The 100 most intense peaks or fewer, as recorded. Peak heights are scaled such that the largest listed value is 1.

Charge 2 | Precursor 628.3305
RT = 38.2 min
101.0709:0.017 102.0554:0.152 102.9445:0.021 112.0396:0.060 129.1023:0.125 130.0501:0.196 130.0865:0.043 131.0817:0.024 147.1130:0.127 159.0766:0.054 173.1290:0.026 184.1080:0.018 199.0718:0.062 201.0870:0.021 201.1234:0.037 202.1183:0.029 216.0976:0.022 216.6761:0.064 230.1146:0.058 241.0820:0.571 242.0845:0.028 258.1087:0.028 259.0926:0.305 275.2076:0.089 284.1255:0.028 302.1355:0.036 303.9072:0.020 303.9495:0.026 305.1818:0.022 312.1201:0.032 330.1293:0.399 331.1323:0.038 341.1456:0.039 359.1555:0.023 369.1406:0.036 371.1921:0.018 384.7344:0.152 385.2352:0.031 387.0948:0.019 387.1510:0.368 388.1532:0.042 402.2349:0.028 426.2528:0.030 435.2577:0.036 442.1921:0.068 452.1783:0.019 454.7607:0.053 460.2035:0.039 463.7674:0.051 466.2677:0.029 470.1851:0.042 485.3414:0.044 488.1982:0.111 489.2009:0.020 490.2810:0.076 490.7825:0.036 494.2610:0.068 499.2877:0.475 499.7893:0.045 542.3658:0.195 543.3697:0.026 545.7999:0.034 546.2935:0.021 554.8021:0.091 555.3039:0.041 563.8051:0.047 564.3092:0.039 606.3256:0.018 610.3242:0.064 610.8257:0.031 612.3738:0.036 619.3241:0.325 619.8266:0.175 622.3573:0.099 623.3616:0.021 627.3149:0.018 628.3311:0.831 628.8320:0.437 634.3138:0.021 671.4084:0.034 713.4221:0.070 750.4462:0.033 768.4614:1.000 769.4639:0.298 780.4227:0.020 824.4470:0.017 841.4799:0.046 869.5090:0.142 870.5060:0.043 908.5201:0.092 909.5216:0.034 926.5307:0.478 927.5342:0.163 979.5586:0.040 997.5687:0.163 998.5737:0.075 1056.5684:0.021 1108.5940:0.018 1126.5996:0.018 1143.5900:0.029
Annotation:
  102.06 a1+
  129.10 y1-H2O+
  130.05 b1+
  130.09 y1-NH3+
  131.08 int. GT-CO
  147.11 y1+
  159.08 int. GT
  201.09 int. EA
  230.11 int. AGT
  241.08 b2-H2O+
  242.08 b2-H2O+ isotope
  258.11 int. EAG
  259.09 b2+
  275.21 y2+
  284.13 int. PEG
  302.14 a3+
  312.12 b3-H2O+
  330.13 b3+
  331.13 b3+ isotope
  359.16 a4+
  369.14 b4-H2O+
  384.73 y7++
  385.24 y7++ isotope
  387.15 b4+
  388.15 b4+ isotope
  426.25 y8-H2O++
  435.26 y8++
  454.76 y9-H2O++
  460.20 a5+
  463.77 y9++
  470.19 b5-H2O+
  485.34 y4+
  488.20 b5+
  489.20 b5+ isotope
  490.28 y10-H2O++
  490.78 y10-H2O++ isotope
  494.26 int. PEGPI
  499.29 y10++
  499.79 y10++ isotope
  542.37 y5+
  543.37 y5+ isotope
  554.80 y11-H2O++
  555.30 y11-H2O++ isotope
  563.81 y11++
  564.31 y11++ isotope
  619.32 p-H2O++
  619.83 p-H2O++ isotope
  622.36 int. PEGPIK
  623.36 int. PEGPIK isotope
  628.33 p++
  628.83 p++ isotope
  671.41 y6+
  750.45 y7-H2O+
  768.46 y7+
  769.46 y7+ isotope
  869.51 y8+
  870.51 y8+ isotope
  908.52 y9-H2O+
  909.52 y9-H2O+ isotope
  926.53 y9+
  927.53 y9+ isotope
  979.56 y10-H2O+
  997.57 y10+
  998.57 y10+ isotope
  1108.59 y11-H2O+
  1126.60 y11+
Best candidate: (+42.01)-SEAGTPEGPIKK, 99%
Mods: acetylation on the N-terminus | Formula: C54H90N14O20 | Error: +0.7 ppm | Explained intensity: 89% | Protein: Musculoskeletal embryonic nuclear protein 1 (Mustn1, Q99JI1) | Protein positions: 2-13 | Precursor neutral mass: 1254.646 Da | Order not fixed by the main ion series: P9-I10

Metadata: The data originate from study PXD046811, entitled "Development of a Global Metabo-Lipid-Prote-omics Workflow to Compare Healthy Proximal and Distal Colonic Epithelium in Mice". Sampled organism(s): Mus musculus. Recorded for this sample: genotype: wild type; health: healthy. Digestion of the proteins employed trypsin. Run on Q Exactive HF-X, fragmented with HCD.